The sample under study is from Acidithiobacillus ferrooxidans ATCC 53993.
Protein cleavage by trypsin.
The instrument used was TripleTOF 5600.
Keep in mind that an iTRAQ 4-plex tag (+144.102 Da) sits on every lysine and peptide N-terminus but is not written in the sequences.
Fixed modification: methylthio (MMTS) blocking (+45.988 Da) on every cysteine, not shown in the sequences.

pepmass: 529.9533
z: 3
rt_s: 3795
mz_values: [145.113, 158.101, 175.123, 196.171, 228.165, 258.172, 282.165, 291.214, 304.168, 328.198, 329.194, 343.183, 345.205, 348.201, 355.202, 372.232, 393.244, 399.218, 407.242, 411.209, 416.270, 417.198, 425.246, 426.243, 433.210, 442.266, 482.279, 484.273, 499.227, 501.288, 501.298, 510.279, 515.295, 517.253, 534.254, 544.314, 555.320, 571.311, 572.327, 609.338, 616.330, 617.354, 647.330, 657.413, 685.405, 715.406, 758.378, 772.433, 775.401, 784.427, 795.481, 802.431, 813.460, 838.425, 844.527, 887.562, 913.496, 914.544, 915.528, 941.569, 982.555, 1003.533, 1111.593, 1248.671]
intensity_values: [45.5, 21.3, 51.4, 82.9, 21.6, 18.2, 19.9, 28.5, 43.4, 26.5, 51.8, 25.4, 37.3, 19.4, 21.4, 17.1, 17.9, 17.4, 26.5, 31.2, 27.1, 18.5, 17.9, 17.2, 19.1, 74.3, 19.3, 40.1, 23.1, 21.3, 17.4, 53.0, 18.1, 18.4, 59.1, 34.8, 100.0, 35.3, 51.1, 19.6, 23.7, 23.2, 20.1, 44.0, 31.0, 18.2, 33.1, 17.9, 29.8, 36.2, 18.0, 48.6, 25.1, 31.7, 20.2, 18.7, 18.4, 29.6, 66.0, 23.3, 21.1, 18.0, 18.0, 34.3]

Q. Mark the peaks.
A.
y3	433.210
y4	534.254
y5	647.330
y6	775.401
b3	501.288
b4	572.327
b5	685.405
b6	813.460
b6++	407.242
y6-NH3	758.378
b3-NH3	484.273
a5	657.413

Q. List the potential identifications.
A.
1) AREALQQLTEER, near certain